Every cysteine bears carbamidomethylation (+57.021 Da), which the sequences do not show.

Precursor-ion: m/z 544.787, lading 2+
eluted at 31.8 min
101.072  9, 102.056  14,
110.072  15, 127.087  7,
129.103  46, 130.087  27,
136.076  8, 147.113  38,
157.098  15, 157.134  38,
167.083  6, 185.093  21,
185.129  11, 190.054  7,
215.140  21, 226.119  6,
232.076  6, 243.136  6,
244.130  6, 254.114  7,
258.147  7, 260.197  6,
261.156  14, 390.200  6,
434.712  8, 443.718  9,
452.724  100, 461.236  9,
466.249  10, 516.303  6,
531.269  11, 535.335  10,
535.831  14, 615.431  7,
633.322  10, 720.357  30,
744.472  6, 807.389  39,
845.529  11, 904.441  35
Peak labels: immonium E (102.06), y1-H2O+ (129.10), y1-NH3+ (130.09), y1+ (147.11), internal PS-CO (157.10), a2+ (157.13), internal PS-H2O (167.08), internal PS (185.09), b2+ (185.13), y2-NH3+ (244.13), y2+ (261.16), y3+ (390.20), y9-H2O++ (443.72), y9++ (452.72), y4+ (461.24), y6+ (633.32), y7+ (720.36), y8+ (807.39), y9+ (904.44)
Proposed peptide: ALPSSTAAENK, secure, 99%
Modifications: none | Protein match: Transcription initiation factor TFIID subunit 10 (TAF10, Q12962) | Observed mass: 1087.559 Da

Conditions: The sample originates from Homo sapiens. Fragmentation technique: HCD.